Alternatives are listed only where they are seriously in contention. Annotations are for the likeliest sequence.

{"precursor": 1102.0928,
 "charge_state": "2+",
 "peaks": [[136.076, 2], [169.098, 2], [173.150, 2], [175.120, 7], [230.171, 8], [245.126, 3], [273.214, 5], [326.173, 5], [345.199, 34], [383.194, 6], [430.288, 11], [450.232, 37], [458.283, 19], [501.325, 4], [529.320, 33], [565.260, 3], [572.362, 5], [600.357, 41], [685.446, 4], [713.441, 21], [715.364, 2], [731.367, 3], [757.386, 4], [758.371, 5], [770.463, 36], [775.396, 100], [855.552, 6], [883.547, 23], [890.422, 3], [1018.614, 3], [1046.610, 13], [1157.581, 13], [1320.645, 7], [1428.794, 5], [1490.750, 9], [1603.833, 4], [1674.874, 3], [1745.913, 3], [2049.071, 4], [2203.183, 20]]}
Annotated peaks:
mz,ion
175.12,y1 +R
450.23,y4 +STS
565.26,y5 +D
775.40,y7 +PL
890.42,y8 +D
1157.58,y11 +PAV
1320.65,y12 +Y
1490.75,y14 +GI
1603.83,y15 +L
1674.87,y16 +A
1745.91,y17 +A
345.20,b1 +[TMT6plex]-D
458.28,b2 +I
529.32,b3 +A
600.36,b4 +A
713.44,b5 +L
770.46,b6 +G
883.55,b7 +I
1046.61,b8 +Y
1428.79,b12
245.13,y2-NH3
757.39,y7-H2O
758.37,y7-NH3
430.29,a2
501.33,a3
572.36,a4
685.45,a5
855.55,a7
1018.61,a8
2203.18,precursor
169.10,PA internal
326.17,DPL internal
383.19,PAVD internal
136.08,Y immonium
230.17,cleaved tag
Sequences that fit: {"[TMT6plex]-DIAALGIYPAVDPLDSTSR": "99%"}
Explained intensity: 97%
Cleavages seen: 13 of 18
Precursor neutral mass: 2202.171 Da
Order not shown by the fragments: P9-V11, P13-L14, S16-S18

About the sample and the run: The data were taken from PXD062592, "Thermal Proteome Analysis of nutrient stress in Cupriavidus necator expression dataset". This sample is of Cupriavidus necator H16 origin. Experimental condition: strain: H16; material: cells. Protease used: trypsin. The mass spectrometer was Q Exactive. These are deconvoluted peaks, so an ion of higher charge, the precursor included, can appear at its 1+ m/z.